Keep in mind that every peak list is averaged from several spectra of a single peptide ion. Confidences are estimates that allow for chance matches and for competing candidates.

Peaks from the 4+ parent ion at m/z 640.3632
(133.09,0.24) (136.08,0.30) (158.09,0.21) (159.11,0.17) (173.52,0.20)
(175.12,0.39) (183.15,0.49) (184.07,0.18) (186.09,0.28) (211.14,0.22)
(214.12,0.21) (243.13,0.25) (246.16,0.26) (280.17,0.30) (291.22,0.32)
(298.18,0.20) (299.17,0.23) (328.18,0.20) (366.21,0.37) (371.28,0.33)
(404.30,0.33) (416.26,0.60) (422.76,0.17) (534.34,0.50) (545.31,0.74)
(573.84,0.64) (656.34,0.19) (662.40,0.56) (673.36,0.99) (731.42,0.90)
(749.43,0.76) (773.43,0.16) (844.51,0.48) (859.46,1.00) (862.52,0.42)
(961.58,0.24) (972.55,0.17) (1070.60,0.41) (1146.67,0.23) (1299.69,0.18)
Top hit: (itraq4)-LLYQSLVNAIETPISVQEAVAR (99%)
Monoisotopic mass: 2557.4237 Da | Explained intensity: 79% | Cleavages seen: 15 of 21 | Order taken from the database: L1-L2, N8-A9, E11-P13, S15-V16, A19-V20
Ion assignments: y1 175.12, y2 246.16, y4 416.26, y5 545.31, y6 673.36, y8 859.46, y9 972.55, y12 1299.69, b2 371.28, b3 534.34, b4 662.40, b5 749.43, b6 862.52, b7 961.58, b9 1146.67, y1-NH3 158.09, y6-NH3 656.34, y6-H2O 2+ 328.18, b5-H2O 731.42, b6-H2O 844.51, internal PI-CO 183.15, internal NA 186.09, internal PI 211.14, internal VN 214.12, internal IE 243.13, internal PIS-H2O 280.17, internal PIS 298.18, internal NAI 299.17, immonium Y 136.08

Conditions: Sample origin: Plasmodium falciparum. Precursor fragmentation: HCD.